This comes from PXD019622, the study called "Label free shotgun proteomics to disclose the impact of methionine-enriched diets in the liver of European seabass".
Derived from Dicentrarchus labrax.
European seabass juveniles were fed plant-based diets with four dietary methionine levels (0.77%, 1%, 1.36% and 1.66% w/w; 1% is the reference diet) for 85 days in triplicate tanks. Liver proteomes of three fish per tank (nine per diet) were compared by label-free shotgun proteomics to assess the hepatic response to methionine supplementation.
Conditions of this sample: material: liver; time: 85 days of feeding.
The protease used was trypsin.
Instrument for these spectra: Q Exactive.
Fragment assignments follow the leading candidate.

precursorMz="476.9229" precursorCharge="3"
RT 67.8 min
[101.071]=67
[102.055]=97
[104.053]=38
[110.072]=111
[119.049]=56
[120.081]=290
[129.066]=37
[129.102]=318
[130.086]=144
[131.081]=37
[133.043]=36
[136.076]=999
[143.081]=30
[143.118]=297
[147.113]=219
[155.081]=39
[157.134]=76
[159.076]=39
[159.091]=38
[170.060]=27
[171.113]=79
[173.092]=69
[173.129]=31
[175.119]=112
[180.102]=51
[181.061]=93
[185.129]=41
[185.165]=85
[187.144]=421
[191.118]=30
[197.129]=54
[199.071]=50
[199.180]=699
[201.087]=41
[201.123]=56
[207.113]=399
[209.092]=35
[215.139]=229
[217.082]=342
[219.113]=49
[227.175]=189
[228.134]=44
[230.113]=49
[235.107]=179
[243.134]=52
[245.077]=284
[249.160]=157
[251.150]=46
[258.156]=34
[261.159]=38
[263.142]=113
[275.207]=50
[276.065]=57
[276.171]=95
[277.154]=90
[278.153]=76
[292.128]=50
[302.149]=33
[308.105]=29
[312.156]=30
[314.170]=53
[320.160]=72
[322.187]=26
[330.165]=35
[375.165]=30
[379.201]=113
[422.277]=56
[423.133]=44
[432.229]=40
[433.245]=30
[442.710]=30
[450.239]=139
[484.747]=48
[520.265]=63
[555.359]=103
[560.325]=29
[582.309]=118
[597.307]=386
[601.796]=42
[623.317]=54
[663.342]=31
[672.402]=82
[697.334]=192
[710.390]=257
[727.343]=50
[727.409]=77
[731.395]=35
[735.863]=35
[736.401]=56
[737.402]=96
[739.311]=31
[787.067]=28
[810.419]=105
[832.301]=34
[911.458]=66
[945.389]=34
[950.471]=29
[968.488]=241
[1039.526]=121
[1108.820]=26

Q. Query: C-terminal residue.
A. Lysine (K)

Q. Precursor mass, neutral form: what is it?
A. A neutral mass of 1427.747 Da follows from (m/z − 1.00728) × 3.

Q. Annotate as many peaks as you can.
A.
* 136.076 = immonium Y
* 199.180 = a2
* 129.102 = y1-H2O
* 120.081 = immonium F
* 968.488 = y8
* 147.113 = y1
* 697.334 = y5
* 227.175 = b2
* 130.086 = y1-NH3
* 1039.526 = y9
* 582.309 = y4
* 810.419 = y6
* 911.458 = y7
* 520.265 = y9(2+)
* 422.277 = y3
* 275.207 = y2
* 292.128 = internal YAG
* 230.113 = internal AGT
* 484.747 = y8(2+)
* 423.133 = internal DC(+57.02)F
* 601.796 = y10(2+)
* 133.043 = immonium C(cam)
* 330.165 = internal TID
* 312.156 = internal TID-H2O
* 950.471 = y8-H2O

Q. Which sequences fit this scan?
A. LLYAGTIDC(+57.02)FKK (prob. 0.99)

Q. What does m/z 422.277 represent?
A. mz=422.277; ion=y3; description=the last 3 residues (FKK), charge 1+

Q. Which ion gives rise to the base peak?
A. m/z: 136.076 | Ion: immonium Y | Description: the immonium ion of tyrosine

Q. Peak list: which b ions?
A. b2.